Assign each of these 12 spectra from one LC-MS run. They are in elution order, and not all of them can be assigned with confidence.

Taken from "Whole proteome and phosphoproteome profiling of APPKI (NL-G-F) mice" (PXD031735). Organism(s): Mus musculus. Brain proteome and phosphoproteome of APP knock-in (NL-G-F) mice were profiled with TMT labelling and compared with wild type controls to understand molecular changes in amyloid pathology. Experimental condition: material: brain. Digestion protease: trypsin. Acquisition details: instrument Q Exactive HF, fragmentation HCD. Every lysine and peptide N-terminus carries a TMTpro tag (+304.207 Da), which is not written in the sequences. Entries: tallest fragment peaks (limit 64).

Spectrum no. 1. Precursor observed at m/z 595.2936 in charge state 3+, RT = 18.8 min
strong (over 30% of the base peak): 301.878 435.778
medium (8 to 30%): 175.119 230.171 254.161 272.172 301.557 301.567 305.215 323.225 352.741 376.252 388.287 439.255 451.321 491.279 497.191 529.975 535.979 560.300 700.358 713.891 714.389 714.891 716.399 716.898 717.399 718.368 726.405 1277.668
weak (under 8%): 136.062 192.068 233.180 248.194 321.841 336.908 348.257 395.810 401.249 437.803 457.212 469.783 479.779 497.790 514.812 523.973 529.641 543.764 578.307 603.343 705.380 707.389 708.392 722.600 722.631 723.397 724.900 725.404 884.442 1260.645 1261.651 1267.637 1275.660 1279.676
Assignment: ADSAS[+79.9663]PS[+79.9663]PRK
Confidence: 65%
Also possible: ADS[+79.9663]ASPS[+79.9663]PRK - 35%
Same sequence; the site is what is uncertain.
Ion assignments, taking the likeliest candidate: 451.321 is y1, 352.741 is y3^2+, 376.252 is b1, 491.279 is b2, 578.307 is b3, 435.778 is y5-H3PO4^2+, 560.300 is b3-H2O, 718.368 is b5-H3PO4, 348.257 is a1, 305.215 is tag ion

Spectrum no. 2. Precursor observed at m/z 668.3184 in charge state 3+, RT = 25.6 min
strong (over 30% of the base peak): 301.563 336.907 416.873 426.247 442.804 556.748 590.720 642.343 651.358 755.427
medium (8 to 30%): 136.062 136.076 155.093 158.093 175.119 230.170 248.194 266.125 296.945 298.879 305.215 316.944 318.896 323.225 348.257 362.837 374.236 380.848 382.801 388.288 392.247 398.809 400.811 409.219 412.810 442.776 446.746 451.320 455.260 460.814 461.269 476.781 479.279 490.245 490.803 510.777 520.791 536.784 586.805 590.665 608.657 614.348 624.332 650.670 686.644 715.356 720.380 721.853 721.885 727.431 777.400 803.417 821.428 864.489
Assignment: SSYLHQTS[+79.9663]PQPAM[+15.9949]R
Confidence: 85%
Also possible: SSYLHQT[+79.9663]SPQPAM[+15.9949]R - 10%
Same sequence; the site is what is uncertain.
Elemental formula: C76[13C]7H133N22[15N]2O29PS
Theoretical neutral mass: 2001.9304 Da
Error: +1.5 ppm
Bond coverage: 9 of 13
Ion assignments, taking the likeliest candidate: 175.119 is y1, 490.245 is y4, 715.356 is y6, 392.247 is b1, 479.279 is b2, 642.343 is b3, 755.427 is b4, 446.746 is b5^2+, 510.777 is b6^2+, 158.093 is y1-NH3, 426.247 is y4-CH4SO, 651.358 is y6-CH4SO, 461.269 is b2-H2O, 624.332 is b3-H2O, 614.348 is a3, 727.431 is a4, 136.076 is Y immonium, 305.215 is tag ion

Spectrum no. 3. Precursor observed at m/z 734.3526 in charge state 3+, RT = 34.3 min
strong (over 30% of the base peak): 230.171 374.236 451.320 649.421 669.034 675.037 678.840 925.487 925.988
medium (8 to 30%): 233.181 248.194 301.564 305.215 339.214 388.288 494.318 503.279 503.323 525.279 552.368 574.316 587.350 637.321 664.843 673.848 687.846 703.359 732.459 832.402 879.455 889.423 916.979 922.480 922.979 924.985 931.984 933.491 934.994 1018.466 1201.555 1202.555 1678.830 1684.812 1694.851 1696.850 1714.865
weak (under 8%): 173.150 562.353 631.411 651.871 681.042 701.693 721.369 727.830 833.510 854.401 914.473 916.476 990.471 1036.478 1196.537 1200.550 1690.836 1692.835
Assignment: S[+79.9663]EAEEGEVRT[+79.9663]PTK
Confidence: 99%
Also possible: none close
Elemental formula: C74[13C]14H149N19[15N]4O37P2
Theoretical neutral mass: 2200.0311 Da
Error: +2.2 ppm
Bond coverage: 3 of 12
Ion assignments: 451.320 is y1, 552.368 is y2, 649.421 is y3, 631.411 is y3-H2O, 732.459 is y4-H3PO4, 494.318 is y6-H3PO4^2+, 587.350 is y8-H3PO4^2+, 651.871 is y9-H3PO4^2+, 503.279 is b2-H3PO4, 574.316 is b3-H3PO4, 703.359 is b4-H3PO4, 832.402 is b5-H3PO4, 889.423 is b6-H3PO4, 1018.466 is b7-H3PO4, 637.321 is b9-H3PO4^2+, 727.830 is b10-H3PO4^2+, 701.693 is precursor-H3PO4^3+, 305.215 is tag ion

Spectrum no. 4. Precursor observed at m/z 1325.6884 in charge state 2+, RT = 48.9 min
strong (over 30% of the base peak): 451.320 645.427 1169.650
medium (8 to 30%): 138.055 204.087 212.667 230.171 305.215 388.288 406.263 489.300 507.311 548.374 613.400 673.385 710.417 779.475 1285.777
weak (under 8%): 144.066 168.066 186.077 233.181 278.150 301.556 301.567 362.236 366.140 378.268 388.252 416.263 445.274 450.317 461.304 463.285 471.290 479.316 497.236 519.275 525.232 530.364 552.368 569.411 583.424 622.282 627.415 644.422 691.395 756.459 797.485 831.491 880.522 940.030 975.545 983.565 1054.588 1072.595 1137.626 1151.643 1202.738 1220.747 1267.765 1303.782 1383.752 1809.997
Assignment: TTPS[+79.9663]PKT[+79.9663]PPGSGEPPK
Confidence: 90%
Also possible: TT[+79.9663]PSPKT[+79.9663]PPGSGEPPK - 5%
Same sequence; the site is what is uncertain.
Elemental formula: C93[13C]21H189N21[15N]6O39P2
Theoretical neutral mass: 2649.3638 Da
Error: -0.6 ppm
Bond coverage: 9 of 15
Ion assignments, taking the likeliest candidate: 451.320 is y1, 548.374 is y2, 645.427 is y3, 831.491 is y5, 975.545 is y7, 1072.595 is y8, 1169.650 is y9, 406.263 is b1, 507.311 is b2, 530.364 is y2-H2O, 627.415 is y3-H2O, 756.459 is y4-H2O, 1054.588 is y8-H2O, 1151.643 is y9-H2O, 489.300 is b2-H2O, 673.385 is b4-H3PO4, 1202.738 is b6-H3PO4, 1383.752 is b7-H3PO4, 378.268 is a1, 479.316 is a2, 525.232 is internal PPGSGE, 305.215 is tag ion

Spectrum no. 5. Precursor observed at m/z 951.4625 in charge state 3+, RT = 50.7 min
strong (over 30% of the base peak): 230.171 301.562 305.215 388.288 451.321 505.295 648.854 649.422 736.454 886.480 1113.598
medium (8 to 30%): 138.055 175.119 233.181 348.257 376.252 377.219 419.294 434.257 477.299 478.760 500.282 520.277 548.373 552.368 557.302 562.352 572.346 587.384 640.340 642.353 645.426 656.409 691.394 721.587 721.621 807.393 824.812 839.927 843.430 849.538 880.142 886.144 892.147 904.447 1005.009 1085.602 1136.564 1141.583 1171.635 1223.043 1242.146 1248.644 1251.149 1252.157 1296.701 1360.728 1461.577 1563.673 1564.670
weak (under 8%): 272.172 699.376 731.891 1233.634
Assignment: AEHGSGLTRT[+79.9663]PSS[+79.9663]EEISPTK
Confidence: 45%
Also possible: AEHGSGLTRT[+79.9663]PS[+79.9663]SEEISPTK - 45%
Same sequence; the site is what is uncertain.
Ion assignments, taking the likeliest candidate: 451.321 is y1, 552.368 is y2, 649.422 is y3, 736.454 is y4, 849.538 is y5, 376.252 is b1, 505.295 is b2, 642.353 is b3, 699.376 is b4, 843.430 is b6, 478.760 is b7^2+, 1360.728 is y10-H3PO4, 520.277 is b8-H2O^2+, 1296.701 is b10-H3PO4, 648.854 is b10-H3PO4^2+, 348.257 is a1, 477.299 is a2, 305.215 is tag ion

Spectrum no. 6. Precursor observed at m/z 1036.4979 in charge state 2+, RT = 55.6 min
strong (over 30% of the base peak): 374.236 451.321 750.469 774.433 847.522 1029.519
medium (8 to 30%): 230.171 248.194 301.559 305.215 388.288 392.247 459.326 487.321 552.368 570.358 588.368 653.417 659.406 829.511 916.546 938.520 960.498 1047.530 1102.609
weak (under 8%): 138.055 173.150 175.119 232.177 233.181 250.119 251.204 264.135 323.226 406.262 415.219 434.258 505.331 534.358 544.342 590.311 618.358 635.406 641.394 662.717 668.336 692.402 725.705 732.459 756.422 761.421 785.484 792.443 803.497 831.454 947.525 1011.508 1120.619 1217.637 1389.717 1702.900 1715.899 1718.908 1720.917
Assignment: S[+79.9663]ITADGES[+79.9663]PPTTK
Confidence: 55%
Also possible: SIT[+79.9663]ADGES[+79.9663]PPTTK - 45%
Same sequence; the site is what is uncertain.
Ion assignments, taking the likeliest candidate: 451.321 is y1, 552.368 is y2, 653.417 is y3, 750.469 is y4, 847.522 is y5, 534.358 is y2-H2O, 635.406 is y3-H2O, 732.459 is y4-H2O, 829.511 is y5-H2O, 916.546 is y6-H3PO4, 1102.609 is y8-H3PO4, 1217.637 is y9-H3PO4, 1389.717 is y11-H3PO4, 487.321 is b2-H3PO4, 588.368 is b3-H3PO4, 668.336 is b3-H2O, 659.406 is b4-H3PO4, 774.433 is b5-H3PO4, 831.454 is b6-H3PO4, 960.498 is b7-H3PO4, 305.215 is tag ion

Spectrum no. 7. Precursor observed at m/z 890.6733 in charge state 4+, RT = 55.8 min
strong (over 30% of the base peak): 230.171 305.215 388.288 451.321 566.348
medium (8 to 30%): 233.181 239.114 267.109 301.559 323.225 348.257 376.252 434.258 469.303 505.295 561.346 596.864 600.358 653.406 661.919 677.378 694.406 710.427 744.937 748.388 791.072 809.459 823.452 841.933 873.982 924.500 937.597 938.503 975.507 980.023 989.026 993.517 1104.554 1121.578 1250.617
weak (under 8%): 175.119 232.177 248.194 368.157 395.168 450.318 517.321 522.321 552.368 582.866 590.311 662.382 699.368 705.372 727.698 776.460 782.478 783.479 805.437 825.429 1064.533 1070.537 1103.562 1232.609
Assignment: AEKPSALNS[+79.9663]EEETHEQS[+79.9663]TEQDK
Confidence: 95%
Also possible: AEKPSALNS[+79.9663]EEETHEQST[+79.9663]EQDK - 5%
Same sequence; the site is what is uncertain.
Elemental formula: C124[13C]21H236N32[15N]6O60P2
Theoretical neutral mass: 3558.6586 Da
Error: +1.5 ppm
Bond coverage: 12 of 21
Ion assignments, taking the likeliest candidate: 451.321 is y1, 566.348 is y2, 694.406 is y3, 823.452 is y4, 924.500 is y5, 376.252 is b1, 505.295 is b2, 937.597 is b3, 469.303 is b3^2+, 561.346 is b5^2+, 596.864 is b6^2+, 653.406 is b7^2+, 710.427 is b8^2+, 677.378 is y3-NH3, 805.437 is y4-H2O, 993.517 is y6-H3PO4, 1121.578 is y7-H3PO4, 1250.617 is y8-H3PO4, 744.937 is b9-H3PO4^2+, 809.459 is b10-H3PO4^2+, 873.982 is b11-H3PO4^2+, 938.503 is b12-H3PO4^2+, 989.026 is b13-H3PO4^2+, 348.257 is a1, 239.114 is internal TH, 267.109 is internal HE, 368.157 is internal ETH, 395.168 is internal HEQ, 305.215 is tag ion

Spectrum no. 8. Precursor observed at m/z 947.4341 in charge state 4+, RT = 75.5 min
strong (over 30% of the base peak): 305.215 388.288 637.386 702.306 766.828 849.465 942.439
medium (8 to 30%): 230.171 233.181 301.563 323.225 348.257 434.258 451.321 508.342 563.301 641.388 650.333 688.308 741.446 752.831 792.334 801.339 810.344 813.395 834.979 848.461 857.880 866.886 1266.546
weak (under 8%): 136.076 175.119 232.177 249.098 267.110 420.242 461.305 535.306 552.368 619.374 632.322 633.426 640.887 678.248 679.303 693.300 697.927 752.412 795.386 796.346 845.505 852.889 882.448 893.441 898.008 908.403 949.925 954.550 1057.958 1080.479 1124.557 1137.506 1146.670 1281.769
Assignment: EESYES[+79.9663]S[+79.9663]GEHESLTM[+15.9949]ESLKPDEGK
Confidence: 25%
Also possible: EESYESS[+79.9663]GEHES[+79.9663]LTM[+15.9949]ESLKPDEGK - 20%; EESYES[+79.9663]SGEHES[+79.9663]LTM[+15.9949]ESLKPDEGK - 15%; EESYESSGEHES[+79.9663]LT[+79.9663]M[+15.9949]ESLKPDEGK - 10%; something unlisted - 30%
Same sequence; the site is what is uncertain.
Ion assignments, taking the likeliest candidate: 451.321 is y1, 508.342 is y2, 637.386 is y3, 752.412 is y4, 849.465 is y5, 1281.769 is y6, 641.388 is y6^2+, 697.927 is y7^2+, 741.446 is y8^2+, 893.441 is y18^3+, 434.258 is b1, 563.301 is b2, 650.333 is b3, 813.395 is b4, 942.439 is b5, 619.374 is y3-H2O, 632.322 is b3-H2O, 795.386 is b4-H2O, 535.306 is a2, 249.098 is internal EH-H2O, 267.110 is internal EH, 633.426 is internal SLK, 136.076 is Y immonium, 305.215 is tag ion

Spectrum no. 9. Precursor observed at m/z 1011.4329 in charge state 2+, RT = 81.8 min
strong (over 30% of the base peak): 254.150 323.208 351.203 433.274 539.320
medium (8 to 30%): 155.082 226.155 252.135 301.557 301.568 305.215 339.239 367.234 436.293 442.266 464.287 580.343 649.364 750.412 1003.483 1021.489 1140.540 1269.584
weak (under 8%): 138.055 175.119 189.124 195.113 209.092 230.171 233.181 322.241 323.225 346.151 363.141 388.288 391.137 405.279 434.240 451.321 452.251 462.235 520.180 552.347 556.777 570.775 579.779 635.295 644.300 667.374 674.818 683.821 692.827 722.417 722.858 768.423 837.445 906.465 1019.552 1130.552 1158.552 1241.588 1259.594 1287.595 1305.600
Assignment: QFSTS[+79.9663]S[+79.9663]DHEPPGVLG
Confidence: 85%
Also possible: QFST[+79.9663]SS[+79.9663]DHEPPGVLG - 10%
Same sequence; the site is what is uncertain.
Elemental formula: C75[13C]7H127N19[15N]2O34P2
Theoretical neutral mass: 2020.8505 Da
Error: +0.4 ppm
Bond coverage: 7 of 14
Ion assignments, taking the likeliest candidate: 189.124 is y2, 442.266 is y5, 539.320 is y6, 433.274 is b1, 580.343 is b2, 667.374 is b3, 768.423 is b4, 649.364 is b3-H2O, 750.412 is b4-H2O, 837.445 is b5-H3PO4, 405.279 is a1, 552.347 is a2, 252.135 is internal PPG, 254.150 is internal PGV, 351.203 is internal PPGV, 367.234 is internal PGVL, 464.287 is internal PPGVL, 305.215 is tag ion

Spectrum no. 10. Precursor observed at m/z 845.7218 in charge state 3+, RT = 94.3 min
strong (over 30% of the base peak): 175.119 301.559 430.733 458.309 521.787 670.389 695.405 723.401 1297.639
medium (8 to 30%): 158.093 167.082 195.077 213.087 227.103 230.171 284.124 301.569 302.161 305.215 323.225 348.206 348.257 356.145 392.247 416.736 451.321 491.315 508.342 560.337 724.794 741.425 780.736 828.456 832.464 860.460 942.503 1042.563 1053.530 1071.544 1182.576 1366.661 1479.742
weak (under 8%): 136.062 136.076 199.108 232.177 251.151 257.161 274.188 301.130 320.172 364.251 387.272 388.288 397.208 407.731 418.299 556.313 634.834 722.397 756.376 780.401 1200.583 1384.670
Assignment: SVS[+79.9663]YHLS[+79.9663]PEENSAPDALVR
Confidence: 99%
Also possible: none close
Elemental formula: C97[13C]7H166N26[15N]2O41P2
Theoretical neutral mass: 2534.1416 Da
Error: +0.8 ppm
Bond coverage: 13 of 18
Ion assignments: 175.119 is y1, 274.188 is y2, 387.272 is y3, 458.309 is y4, 670.389 is y6, 741.425 is y7, 828.456 is y8, 942.503 is y9, 1071.544 is y10, 1200.583 is y11, 1297.639 is y12, 392.247 is b1, 491.315 is b2, 158.093 is y1-NH3, 257.161 is y2-NH3, 556.313 is y5-NH3, 1053.530 is y10-H2O, 1182.576 is y11-H2O, 1479.742 is y14-H3PO4, 560.337 is b3-H3PO4, 723.401 is b4-H3PO4, 860.460 is b5-H3PO4, 430.733 is b5-H3PO4^2+, 364.251 is a1, 199.108 is internal PE-CO, 213.087 is internal PD, 227.103 is internal PE, 251.151 is internal HL, 284.124 is internal APD, 301.130 is internal YH, 356.145 is internal PEE, 397.208 is internal PDAL, 136.076 is Y immonium, 305.215 is tag ion

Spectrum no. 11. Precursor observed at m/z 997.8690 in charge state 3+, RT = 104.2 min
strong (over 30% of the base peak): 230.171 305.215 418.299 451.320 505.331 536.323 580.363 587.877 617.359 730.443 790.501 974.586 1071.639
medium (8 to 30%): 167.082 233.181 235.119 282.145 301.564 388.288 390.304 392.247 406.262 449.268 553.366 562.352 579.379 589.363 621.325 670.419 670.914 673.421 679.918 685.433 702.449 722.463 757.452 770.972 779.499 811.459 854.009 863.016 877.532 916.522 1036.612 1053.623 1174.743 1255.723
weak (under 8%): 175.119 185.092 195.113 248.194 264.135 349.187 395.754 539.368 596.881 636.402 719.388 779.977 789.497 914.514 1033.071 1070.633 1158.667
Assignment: LSPAKS[+79.9663]PSLS[+79.9663]PSPPSPIEK
Confidence: 75%
Also possible: LSPAKS[+79.9663]PSLSPS[+79.9663]PPSPIEK - 15%
Same sequence; the site is what is uncertain.
Ion assignments, taking the likeliest candidate: 451.320 is y1, 580.363 is y2, 790.501 is y4, 395.754 is y4^2+, 877.532 is y5, 974.586 is y6, 1071.639 is y7, 536.323 is y7^2+, 1158.667 is y8, 1255.723 is y9, 418.299 is b1, 505.331 is b2, 673.421 is b4, 553.366 is b5^2+, 562.352 is y2-H2O, 1053.623 is y7-H2O, 811.459 is y13-H3PO4^2+, 1174.743 is b6-H3PO4, 587.877 is b6-H3PO4^2+, 636.402 is b7-H3PO4^2+, 679.918 is b8-H3PO4^2+, 390.304 is a1, 167.082 is internal SP-H2O, 185.092 is internal SP, 195.113 is internal PP, 264.135 is internal PSP-H2O, 282.145 is internal PSP, 621.325 is internal PPSPIE, 305.215 is tag ion

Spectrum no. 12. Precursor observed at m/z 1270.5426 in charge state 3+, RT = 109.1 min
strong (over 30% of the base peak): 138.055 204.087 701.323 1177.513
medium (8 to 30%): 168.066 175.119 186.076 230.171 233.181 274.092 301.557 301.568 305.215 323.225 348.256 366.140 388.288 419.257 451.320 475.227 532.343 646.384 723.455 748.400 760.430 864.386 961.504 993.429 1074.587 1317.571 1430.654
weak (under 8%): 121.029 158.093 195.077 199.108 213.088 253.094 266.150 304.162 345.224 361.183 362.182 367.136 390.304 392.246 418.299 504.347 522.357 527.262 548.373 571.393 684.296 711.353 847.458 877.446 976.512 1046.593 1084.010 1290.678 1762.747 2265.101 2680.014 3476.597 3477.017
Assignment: NLNNSNLFS[+79.9663]PVNHDSEDLAS[+79.9663]PSEYPENGER
Confidence: 75%
Also possible: NLNNSNLFSPVNHDS[+79.9663]EDLAS[+79.9663]PSEYPENGER - 15%
Same sequence; the site is what is uncertain.
Ion assignments, taking the likeliest candidate: 175.119 is y1, 304.162 is y2, 361.183 is y3, 475.227 is y4, 701.323 is y6, 864.386 is y7, 993.429 is y8, 1177.513 is y10, 419.257 is b1, 532.343 is b2, 646.384 is b3, 760.430 is b4, 847.458 is b5, 961.504 is b6, 1074.587 is b7, 158.093 is y1-NH3, 684.296 is y6-NH3, 1317.571 is y12-H3PO4, 1430.654 is y13-H3PO4, 1290.678 is b9-H3PO4, 504.347 is a2, 1046.593 is a7, 367.136 is internal NHD, 305.215 is tag ion